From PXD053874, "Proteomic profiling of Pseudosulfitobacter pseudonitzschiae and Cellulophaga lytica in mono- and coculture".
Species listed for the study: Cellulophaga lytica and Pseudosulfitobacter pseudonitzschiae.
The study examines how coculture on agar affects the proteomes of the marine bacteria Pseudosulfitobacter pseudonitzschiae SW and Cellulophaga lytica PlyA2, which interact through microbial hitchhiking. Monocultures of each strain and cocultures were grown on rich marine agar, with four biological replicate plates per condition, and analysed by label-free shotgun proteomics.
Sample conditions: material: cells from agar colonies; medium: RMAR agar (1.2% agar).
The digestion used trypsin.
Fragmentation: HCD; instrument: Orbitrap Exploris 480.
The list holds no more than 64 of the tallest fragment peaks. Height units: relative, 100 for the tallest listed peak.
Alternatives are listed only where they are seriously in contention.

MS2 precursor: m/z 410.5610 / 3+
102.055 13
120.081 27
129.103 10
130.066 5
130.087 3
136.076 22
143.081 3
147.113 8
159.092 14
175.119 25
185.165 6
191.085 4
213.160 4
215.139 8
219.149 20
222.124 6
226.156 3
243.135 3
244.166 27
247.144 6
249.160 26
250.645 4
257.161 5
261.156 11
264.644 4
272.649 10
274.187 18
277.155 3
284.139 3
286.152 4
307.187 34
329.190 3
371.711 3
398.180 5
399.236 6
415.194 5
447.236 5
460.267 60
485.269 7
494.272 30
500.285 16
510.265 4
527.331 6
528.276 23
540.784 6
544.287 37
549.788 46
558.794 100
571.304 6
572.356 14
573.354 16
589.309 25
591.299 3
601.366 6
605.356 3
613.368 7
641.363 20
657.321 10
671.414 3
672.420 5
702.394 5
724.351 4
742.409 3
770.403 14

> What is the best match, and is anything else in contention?
- LERELEWVR	almost certain

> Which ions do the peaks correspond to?
- 102.06: imm(E)
- 159.09: imm(W)
- 175.12: y1
- 215.14: a2
- 222.12: y3-NH3^2
- 243.14: b2
- 257.16: y2-NH3
- 264.64: b4^2
- 274.19: y2
- 286.15: y4-H2O^2
- 399.24: b3
- 415.19: internal-ERE
- 460.27: y3
- 485.27: y7-H2O^2
- 494.27: y7^2
- 500.29: a4
- 510.27: b4-H2O
- 528.28: b4
- 549.79: y8-H2O^2
- 558.79: y8^2
- 571.30: y4-H2O
- 589.31: y4
- 613.37: a5
- 641.36: b5
- 702.39: y5
- 742.41: a6
- 770.40: b6

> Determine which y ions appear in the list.
y1, y2, y3, y4, y5, y7 and y8.